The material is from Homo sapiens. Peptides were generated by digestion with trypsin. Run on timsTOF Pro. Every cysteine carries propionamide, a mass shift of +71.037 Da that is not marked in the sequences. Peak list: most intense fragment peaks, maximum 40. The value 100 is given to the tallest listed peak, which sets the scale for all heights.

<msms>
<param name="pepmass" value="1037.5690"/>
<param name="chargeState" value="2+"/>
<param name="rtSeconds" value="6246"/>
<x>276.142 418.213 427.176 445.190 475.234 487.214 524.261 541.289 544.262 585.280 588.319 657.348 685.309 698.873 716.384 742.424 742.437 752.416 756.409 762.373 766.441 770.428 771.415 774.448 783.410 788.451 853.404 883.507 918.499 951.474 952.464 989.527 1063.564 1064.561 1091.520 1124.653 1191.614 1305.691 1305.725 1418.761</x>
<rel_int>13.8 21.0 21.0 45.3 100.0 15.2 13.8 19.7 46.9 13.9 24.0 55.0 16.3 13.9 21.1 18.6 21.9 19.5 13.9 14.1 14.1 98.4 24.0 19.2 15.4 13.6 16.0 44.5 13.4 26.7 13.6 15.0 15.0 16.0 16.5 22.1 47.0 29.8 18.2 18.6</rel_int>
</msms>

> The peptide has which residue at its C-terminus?
Residue: lysine (K).

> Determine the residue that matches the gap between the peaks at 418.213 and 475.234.
That is a gap of 57.021, so it matches glycine (G) (residue mass 57.021).

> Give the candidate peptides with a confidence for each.
1) DVTEVLILQLFSQIGPCK - 0.99

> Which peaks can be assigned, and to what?
475.23 → y4
770.43 → b7
657.35 → b6
1191.61 → y10
544.26 → b5
445.19 → b4
883.51 → b8
588.32 → y5
1124.65 → b10
742.44 → a7
716.38 → y6
418.21 → y3
427.18 → b4-H2O
752.42 → b7-H2O
1064.56 → y9 isotope
1063.56 → y9

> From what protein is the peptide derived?
Nucleolysin TIAR (TIAL1, Q01085), residues 19 to 36.